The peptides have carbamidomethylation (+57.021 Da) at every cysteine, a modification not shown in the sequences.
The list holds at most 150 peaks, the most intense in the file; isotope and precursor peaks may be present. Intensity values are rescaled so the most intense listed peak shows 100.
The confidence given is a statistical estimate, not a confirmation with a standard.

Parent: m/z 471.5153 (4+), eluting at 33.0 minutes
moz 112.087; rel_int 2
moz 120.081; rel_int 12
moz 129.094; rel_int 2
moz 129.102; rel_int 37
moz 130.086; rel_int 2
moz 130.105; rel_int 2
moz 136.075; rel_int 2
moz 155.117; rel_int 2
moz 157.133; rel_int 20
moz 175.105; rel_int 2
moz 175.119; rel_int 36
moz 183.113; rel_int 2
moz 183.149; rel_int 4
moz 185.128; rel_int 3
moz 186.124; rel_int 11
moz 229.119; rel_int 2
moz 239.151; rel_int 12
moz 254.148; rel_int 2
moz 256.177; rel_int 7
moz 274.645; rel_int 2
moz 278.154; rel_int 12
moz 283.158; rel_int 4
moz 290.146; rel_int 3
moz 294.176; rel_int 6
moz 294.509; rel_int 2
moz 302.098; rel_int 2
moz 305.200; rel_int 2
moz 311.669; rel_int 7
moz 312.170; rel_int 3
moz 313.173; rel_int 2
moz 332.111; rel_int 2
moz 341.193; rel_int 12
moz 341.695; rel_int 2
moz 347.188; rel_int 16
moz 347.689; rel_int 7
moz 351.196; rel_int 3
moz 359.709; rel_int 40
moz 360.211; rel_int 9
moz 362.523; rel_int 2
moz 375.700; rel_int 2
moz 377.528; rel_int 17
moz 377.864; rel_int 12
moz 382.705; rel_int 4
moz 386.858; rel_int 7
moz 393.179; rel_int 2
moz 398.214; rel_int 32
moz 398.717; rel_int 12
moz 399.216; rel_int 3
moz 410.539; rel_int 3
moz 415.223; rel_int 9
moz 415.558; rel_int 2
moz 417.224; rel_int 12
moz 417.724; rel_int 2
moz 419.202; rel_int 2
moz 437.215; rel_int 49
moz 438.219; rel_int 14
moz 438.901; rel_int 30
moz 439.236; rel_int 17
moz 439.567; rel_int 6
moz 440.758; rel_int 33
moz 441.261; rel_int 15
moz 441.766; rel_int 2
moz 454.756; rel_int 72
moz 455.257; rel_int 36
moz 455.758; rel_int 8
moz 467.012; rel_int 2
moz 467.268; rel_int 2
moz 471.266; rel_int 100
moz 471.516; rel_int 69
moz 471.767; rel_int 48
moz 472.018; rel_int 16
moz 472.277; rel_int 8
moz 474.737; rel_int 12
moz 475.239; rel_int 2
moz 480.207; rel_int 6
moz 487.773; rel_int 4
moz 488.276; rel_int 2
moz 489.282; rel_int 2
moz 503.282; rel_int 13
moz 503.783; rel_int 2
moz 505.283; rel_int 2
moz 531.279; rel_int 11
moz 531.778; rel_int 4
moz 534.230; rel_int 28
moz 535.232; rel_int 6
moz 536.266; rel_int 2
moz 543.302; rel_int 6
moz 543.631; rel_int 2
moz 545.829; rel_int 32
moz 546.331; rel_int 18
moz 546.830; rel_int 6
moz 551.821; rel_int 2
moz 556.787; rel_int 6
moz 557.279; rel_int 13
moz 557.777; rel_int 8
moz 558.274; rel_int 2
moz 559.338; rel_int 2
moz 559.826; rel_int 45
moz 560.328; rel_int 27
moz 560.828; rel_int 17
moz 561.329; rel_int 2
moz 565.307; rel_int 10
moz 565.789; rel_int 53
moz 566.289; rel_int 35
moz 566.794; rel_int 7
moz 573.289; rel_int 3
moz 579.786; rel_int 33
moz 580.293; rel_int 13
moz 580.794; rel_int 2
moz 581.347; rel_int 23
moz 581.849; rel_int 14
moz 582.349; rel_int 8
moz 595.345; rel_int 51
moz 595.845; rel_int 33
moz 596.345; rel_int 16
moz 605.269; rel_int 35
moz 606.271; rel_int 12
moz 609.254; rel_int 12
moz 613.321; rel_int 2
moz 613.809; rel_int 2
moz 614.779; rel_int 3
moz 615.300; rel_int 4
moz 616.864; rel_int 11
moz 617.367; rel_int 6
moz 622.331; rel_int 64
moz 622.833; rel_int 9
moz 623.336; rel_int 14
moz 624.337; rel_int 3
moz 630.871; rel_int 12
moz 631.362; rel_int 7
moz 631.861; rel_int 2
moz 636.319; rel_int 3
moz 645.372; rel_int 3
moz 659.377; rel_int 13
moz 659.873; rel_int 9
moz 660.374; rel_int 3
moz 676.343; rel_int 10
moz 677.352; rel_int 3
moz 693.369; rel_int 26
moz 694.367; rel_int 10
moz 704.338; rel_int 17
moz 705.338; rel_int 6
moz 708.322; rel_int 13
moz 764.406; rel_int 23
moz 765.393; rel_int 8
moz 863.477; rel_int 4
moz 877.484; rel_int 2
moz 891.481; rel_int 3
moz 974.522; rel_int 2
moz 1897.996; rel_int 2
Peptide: VRPGRDNIPLAAGKFDR via the M+1 peak 0.90
Mods: none
Calculated mass: 1881.0333 Da
Bond coverage: 12 of 16
Protein: Phosphatidylinositol polyphosphate 5-phosphatase type IV (INPP5E, Q9NRR6)
Position in protein: 595-611
Observed mass: 1882.032 Da (M+1 peak)
Matched peaks: y1 at 175.119, y2 at 290.146, y3 at 437.215, y4 at 565.307, y4 2+ at 283.158, y5 at 622.331, y5 2+ at 311.669, y6 at 693.369, y6 2+ at 347.188, y7 at 764.406, y7 2+ at 382.705, y8 at 877.484, y9 2+ at 487.773, b2 at 256.177, b6 2+ at 341.193, b7 2+ at 398.214, b8 2+ at 454.756, b9 2+ at 503.282, b10 2+ at 559.826, b11 2+ at 595.345, b13 2+ at 659.377, y3-H2O at 419.202, y4-NH3 2+ at 274.645, y6-NH3 at 676.343, b2-NH3 at 239.151, b2-NH3 2+ at 120.081, b8-NH3 at 891.481, prec-NH3 4+ at 467.012, prec 4+ at 471.266, int. LA-CO at 157.133, int. LA at 185.128, int. GK at 186.124, imm R-NH3 at 112.087, y5 2+ 13C at 312.170, b6 2+ 13C at 341.695, y6 2+ 13C at 347.689, b7 2+ 13C at 398.717, b7 2+ 13C2 at 399.216, y3 13C at 438.219, b8 2+ 13C at 455.257, b8 2+ 13C2 at 455.758, prec-NH3 4+ 13C at 467.268, prec 4+ 13C at 471.516, prec 4+ 13C2 at 471.767, prec 4+ 13C3 at 472.018, y9 2+ 13C at 488.276, b9 2+ 13C at 503.783, b10 2+ 13C at 560.328, b10 2+ 13C2 at 560.828, b10 2+ 13C3 at 561.329, b11 2+ 13C at 595.845, b11 2+ 13C2 at 596.345, y5 13C at 623.336, y5 13C2 at 624.337, b13 2+ 13C at 659.873, b13 2+ 13C2 at 660.374, y6-NH3 13C at 677.352, y6 13C at 694.367

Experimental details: This sample is of Homo sapiens origin. Protein cleavage by trypsin. Fragmentation = HCD.